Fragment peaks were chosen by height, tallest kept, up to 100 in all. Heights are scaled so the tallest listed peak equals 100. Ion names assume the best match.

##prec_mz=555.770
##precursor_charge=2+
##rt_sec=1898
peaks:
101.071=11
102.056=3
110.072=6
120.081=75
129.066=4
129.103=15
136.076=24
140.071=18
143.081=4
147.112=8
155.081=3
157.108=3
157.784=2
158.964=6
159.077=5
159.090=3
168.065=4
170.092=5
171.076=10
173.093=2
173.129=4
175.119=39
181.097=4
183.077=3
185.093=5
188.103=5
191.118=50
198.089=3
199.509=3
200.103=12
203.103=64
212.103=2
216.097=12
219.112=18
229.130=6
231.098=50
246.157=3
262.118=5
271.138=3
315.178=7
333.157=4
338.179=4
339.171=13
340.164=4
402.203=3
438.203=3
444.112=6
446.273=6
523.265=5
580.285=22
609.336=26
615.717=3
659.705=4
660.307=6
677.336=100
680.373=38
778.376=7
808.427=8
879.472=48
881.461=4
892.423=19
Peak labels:
y1 +R	175.119
y2 +Y	338.179
y4 +GQ	523.265
y5 +G	580.285
y6 +P	677.336
y6^2	339.171
y7 +T	778.376
y8 +N	892.423
b2 +AF	219.112
b3 +N	333.157
y1-H2O	157.108
y6-NH3	660.307
y8-NH3^2	438.203
a2	191.118
int(PG)	155.081
int(NT-CO)	188.103
int(NT-H2O)	198.089
int(PGG)	212.103
int(NT)	216.097
int(FN)	262.118
int(PGGQ)	340.164
immonium Q	101.071
immonium F	120.081
immonium Y	136.076
Putative peptide: AFNTPGGQYR (prob. 99%)
Modified residues: none
Calculated mass: 1109.5254 Da
Observed mass: 1109.525 Da
Order taken from the database: A1-F2, G7-Q8
Probably co-isolated: TEAQAYSLAR (2+, m/z 555.28): b2 231.098, y2 246.157, y4 446.273, y5 609.336, y6 680.373, y7 808.427, y8 879.472

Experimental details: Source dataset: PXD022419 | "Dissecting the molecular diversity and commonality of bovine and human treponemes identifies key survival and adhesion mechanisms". Conditions of this sample: material: cell pellet. Protease for the digest: trypsin. The instrument used was Q Exactive.